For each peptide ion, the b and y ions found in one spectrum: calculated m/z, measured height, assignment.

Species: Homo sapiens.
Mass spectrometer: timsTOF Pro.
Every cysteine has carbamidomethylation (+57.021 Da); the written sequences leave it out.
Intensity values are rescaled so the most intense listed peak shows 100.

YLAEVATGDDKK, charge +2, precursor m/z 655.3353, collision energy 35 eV
277.155 14 b2
348.192 18 b3
390.235 13 y3
477.234 18 b4
562.283 24 y5
663.331 13 y6
734.368 100 y7
833.436 29 y8
962.479 35 y9
1033.516 18 y10

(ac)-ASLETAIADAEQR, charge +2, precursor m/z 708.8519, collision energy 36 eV
432.220 76 y3
503.257 77 y4
544.261 45 b5
618.284 60 y5
689.321 56 y6
802.405 100 y7
873.442 32 y8
914.447 93 b9

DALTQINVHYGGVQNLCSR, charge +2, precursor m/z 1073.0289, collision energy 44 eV
649.309 47 y5
855.457 59 b8
933.457 63 y8
990.479 96 y9
992.516 100 b9
1290.601 45 y11

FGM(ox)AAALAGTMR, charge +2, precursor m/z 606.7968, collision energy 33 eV
352.133 79 b3
423.170 51 b4
464.229 59 y4
494.207 37 b5
535.266 96 y5
648.350 100 y6
719.387 70 y7
749.365 62 b8
790.424 61 y8
861.461 37 y9
1008.497 16 y10
1065.518 67 y11

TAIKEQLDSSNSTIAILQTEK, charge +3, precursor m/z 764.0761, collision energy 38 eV
377.203 63 y3
505.262 45 y4
609.340 72 y11(2+)
618.346 20 y5
637.815 53 b12(2+)
671.372 69 b6
688.339 41 b13(2+)
731.430 100 y6
753.886 68 y14(2+)
784.456 56 b7
802.467 86 y7
899.483 42 b8
915.551 74 y8
1016.599 37 y9
1059.568 39 y19(2+)
1103.631 61 y10

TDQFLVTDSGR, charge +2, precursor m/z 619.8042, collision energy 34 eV
319.172 45 y3
345.140 25 b3
535.247 47 y5
605.293 30 b5
634.315 59 y6
704.361 35 b6
747.400 100 y7
894.468 42 y8
1022.527 22 y9

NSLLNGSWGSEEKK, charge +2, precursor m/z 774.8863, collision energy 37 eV
275.208 67 y2
315.166 44 b3
428.250 68 b4
533.293 63 y4
542.293 56 b5
599.315 40 b6
620.325 34 y5
677.346 86 y6
686.347 30 b7
863.426 58 y7
872.426 39 b8
929.448 43 b9
950.458 73 y8
1007.479 36 y9
1016.480 60 b10
1121.522 100 y10
1234.606 48 y11
1347.690 28 y12

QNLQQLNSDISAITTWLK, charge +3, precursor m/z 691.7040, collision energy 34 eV
260.197 75 y2
484.251 91 b4
547.324 52 y4
612.310 53 b5
648.372 100 y5
761.456 64 y6
832.493 96 y7
839.437 100 b7
919.525 63 y8
1032.609 87 y9

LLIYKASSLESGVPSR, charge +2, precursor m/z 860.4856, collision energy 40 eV
340.259 83 b3
359.204 65 y3
503.323 32 b4
515.294 49 y5
602.326 54 y6
731.368 100 y7
844.452 64 y8
931.484 38 y9
1018.516 29 y10
1089.553 34 y11
1217.648 18 y12
1493.796 34 y14

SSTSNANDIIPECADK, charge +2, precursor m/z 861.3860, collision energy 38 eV
477.194 39 b5
493.208 49 y4
548.231 39 b6
719.303 100 y6
777.301 58 b8
832.387 50 y7
945.471 27 y8
1003.469 15 b10
1060.498 32 y9
1245.578 25 y11
1359.621 27 y12
1446.653 39 y13

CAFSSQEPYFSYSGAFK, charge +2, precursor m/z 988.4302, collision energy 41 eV
294.181 96 y2
422.240 30 y4
466.175 42 b4
553.208 70 b5
672.335 73 y6
681.266 57 b6
759.367 48 y7
810.309 59 b7
1166.552 76 y10
1217.493 42 b10
1295.594 100 y11
1467.589 76 b12

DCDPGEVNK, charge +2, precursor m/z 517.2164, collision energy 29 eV
276.065 73 b2
360.224 100 y3
545.166 47 b5
546.288 35 y5
643.341 86 y6
758.368 66 y7

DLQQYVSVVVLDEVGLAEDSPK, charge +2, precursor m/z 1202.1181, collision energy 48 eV
357.177 63 b3
485.235 55 b4
575.267 100 y5
646.304 92 y6
648.299 75 b5
747.367 87 b6
759.388 55 y7
816.410 32 y8
834.399 85 b7
915.478 73 y9
933.468 80 b8
1032.536 44 b9
1044.521 52 y10
1131.604 43 b10
1159.548 65 y11
1272.632 37 y12
1371.700 88 y13